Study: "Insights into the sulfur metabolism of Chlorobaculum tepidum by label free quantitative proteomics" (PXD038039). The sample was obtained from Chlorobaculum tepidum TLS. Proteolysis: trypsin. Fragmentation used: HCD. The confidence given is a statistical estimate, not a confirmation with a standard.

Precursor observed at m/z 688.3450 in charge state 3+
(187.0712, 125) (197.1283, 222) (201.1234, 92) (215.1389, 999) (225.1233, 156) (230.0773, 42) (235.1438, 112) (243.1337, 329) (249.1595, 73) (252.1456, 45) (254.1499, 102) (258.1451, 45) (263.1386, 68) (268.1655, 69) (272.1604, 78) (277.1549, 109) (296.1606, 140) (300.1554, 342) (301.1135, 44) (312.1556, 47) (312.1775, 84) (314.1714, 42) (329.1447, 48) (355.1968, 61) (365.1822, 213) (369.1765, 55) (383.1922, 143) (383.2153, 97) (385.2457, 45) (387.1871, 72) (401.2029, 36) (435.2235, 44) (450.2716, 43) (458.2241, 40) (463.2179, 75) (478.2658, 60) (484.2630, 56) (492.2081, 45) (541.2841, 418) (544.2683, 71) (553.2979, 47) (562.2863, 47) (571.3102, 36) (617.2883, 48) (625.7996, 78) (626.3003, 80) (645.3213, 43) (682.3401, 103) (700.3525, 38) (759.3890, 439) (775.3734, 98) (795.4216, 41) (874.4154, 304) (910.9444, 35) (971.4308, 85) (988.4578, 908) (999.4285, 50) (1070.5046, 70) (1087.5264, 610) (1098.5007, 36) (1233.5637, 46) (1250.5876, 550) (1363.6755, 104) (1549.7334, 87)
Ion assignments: 312.1775 (y2+), 383.2153 (y3+), 484.2630 (y4+), 541.2841 (y5+), 759.3890 (y7+), 874.4154 (y8+), 988.4578 (y9+), 1087.5264 (y10+), 544.2683 (y10++), 1250.5876 (y11+), 625.7996 (y11++), 1363.6755 (y12+), 682.3401 (y12++), 1549.7334 (y14+), 775.3734 (y14++), 910.9444 (y17++), 243.1337 (b2+), 314.1714 (b3+), 401.2029 (b4+), 571.3102 (b6+), 700.3525 (b7+), 971.4308 (y9-NH3+), 1070.5046 (y10-NH3+), 1233.5637 (y11-NH3+), 617.2883 (y11-NH3++), 225.1233 (b2-H2O+), 296.1606 (b3-H2O+), 383.1922 (b4-H2O+), 553.2979 (b6-H2O+), 795.4216 (b8-H2O+), 215.1389 (a2+), 187.0712 (int. GE), 201.1234 (int. SL), 230.0773 (int. ND), 235.1438 (int. YV-CO), 249.1595 (int. IY-CO), 254.1499 (int. LAS-H2O), 258.1451 (int. SLG), 263.1386 (int. YV), 272.1604 (int. LAS), 277.1549 (int. IY), 300.1554 (int. LGE), 301.1135 (int. NDA), 329.1447 (int. VND), 385.2457 (int. LASL), 387.1871 (int. SLGE), 463.2179 (int. GEIY), 492.2081 (int. YVND), 626.3003 (y11++ 13C)
Call: ELASLGEIYVNDAFGTAHR
Confidence: secure, 99%
Modified residues: none
Molecular formula: C91H139N25O30
Monoisotopic mass: 2062.0120 Da
Explained intensity: 88%
Bonds covered: 15 of 18
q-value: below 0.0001
Protein match: Phosphoglycerate kinase (pgk, Q8KAE1)
Protein positions: 134-152
Organism: Chlorobaculum tepidum
Measured neutral mass: 2062.013 Da
Order taken from the database: E1-L2, A13-F14, H18-R19